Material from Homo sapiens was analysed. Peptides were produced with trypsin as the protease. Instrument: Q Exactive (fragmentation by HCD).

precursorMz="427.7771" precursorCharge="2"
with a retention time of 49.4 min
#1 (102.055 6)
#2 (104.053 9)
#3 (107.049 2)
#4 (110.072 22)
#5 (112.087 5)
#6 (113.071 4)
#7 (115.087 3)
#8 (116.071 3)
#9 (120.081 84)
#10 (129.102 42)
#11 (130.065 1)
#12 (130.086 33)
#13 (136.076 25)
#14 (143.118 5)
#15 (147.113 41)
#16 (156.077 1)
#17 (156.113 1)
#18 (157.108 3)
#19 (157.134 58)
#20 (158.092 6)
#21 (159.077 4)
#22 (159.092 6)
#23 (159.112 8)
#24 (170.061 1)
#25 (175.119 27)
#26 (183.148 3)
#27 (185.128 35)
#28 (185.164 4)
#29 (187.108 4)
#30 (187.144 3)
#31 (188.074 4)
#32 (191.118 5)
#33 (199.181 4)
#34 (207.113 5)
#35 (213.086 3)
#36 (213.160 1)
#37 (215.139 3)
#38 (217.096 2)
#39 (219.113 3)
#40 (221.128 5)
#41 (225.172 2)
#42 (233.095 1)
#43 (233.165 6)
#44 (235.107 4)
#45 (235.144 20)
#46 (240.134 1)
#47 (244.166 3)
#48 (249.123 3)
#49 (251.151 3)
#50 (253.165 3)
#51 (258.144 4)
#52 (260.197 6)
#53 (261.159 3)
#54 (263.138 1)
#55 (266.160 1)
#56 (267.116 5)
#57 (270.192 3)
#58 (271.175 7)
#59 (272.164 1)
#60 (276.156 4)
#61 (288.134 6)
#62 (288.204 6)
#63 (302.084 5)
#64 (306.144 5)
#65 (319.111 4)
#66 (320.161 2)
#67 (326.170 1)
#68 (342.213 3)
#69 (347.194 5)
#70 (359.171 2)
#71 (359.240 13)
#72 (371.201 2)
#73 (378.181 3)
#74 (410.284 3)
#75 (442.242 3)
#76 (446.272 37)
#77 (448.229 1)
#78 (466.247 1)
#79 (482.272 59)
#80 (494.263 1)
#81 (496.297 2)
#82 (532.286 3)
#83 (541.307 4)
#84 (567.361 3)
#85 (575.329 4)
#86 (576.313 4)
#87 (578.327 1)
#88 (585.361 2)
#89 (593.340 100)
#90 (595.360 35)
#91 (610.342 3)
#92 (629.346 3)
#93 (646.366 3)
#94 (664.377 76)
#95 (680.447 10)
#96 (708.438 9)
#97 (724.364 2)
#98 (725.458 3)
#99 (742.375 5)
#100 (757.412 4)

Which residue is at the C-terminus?
Lysine (K)

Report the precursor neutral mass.
By the relation M = (m/z − 1.00728) × 2, M is 853.540 Da.

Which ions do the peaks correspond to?
147.11	y1
260.20	y2
585.36	y5
270.19	b2
482.27	b4
595.36	b5
708.44	b6
129.10	y1-H2O
130.09	y1-NH3
253.17	b2-NH3
578.33	b5-NH3
567.36	a5
680.45	a6
326.17	int(LPD)
112.09	imm(R-NH3)

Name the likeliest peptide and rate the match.
#1 RLPDLIK: strong, 95%

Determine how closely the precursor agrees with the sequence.
The calculated m/z comes out at 427.7765, for an error of +1.3 ppm.

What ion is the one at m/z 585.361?
m/z 585.361 is y5: the last 5 residues (PDLIK), charge 1+.

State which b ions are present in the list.
b2, b4, b5 and b6.